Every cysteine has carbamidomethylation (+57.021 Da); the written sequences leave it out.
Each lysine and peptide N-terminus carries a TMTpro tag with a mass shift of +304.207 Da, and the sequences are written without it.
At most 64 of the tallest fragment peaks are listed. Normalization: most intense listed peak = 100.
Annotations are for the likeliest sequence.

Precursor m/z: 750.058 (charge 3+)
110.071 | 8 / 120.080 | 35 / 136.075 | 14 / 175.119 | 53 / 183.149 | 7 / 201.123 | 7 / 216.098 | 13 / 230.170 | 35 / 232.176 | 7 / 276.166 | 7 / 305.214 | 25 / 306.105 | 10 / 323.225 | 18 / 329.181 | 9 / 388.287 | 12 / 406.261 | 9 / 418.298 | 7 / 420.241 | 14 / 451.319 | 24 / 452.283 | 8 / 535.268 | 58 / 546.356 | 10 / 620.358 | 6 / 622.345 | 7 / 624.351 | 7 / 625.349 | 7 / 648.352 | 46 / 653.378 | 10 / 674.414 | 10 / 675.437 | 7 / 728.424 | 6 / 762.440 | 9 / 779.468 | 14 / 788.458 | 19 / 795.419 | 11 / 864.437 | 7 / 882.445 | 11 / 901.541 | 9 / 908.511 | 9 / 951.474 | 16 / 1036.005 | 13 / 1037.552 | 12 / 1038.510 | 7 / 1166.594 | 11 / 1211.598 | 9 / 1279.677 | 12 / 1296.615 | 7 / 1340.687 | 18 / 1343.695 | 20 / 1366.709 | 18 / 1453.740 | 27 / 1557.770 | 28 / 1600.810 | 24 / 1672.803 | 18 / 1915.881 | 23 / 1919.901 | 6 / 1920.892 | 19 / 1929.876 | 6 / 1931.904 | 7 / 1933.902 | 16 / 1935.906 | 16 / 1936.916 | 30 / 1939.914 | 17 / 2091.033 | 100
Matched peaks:
y1+	175.119
y4+	779.468
y5+	908.511
y6+	1037.552
y7+	1166.594
y8+	1279.677
y9+	1366.709
y10+	1453.740
y11+	1600.810
b1+	420.241
b2+	535.268
b3+	648.352
b4+	795.419
b5+	882.445
y4-NH3+	762.440
b5-H2O+	864.437
b6-H2O+	951.474
a3+	620.358
Imm-F	120.080
intact tag	305.214
Leading candidate: DDIFSSLEEEGKDR, probability 99%
PTMs: only the fixed ones
Molecular formula: C84[13C]14H156N20[15N]4O35
Intensity explained: 39%
Bond coverage: 11 of 13
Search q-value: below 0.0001
Taxon: Mus musculus
Precursor neutral mass: 2247.152 Da
Residues whose order the peaks leave open: G11-D13

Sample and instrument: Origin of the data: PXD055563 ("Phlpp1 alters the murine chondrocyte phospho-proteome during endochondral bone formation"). The sample was obtained from Mus musculus. The sample: material: chondrocytes; extract: total protein (unenriched); fraction: 05. Protein cleavage by trypsin. The instrument was Orbitrap Fusion Lumos.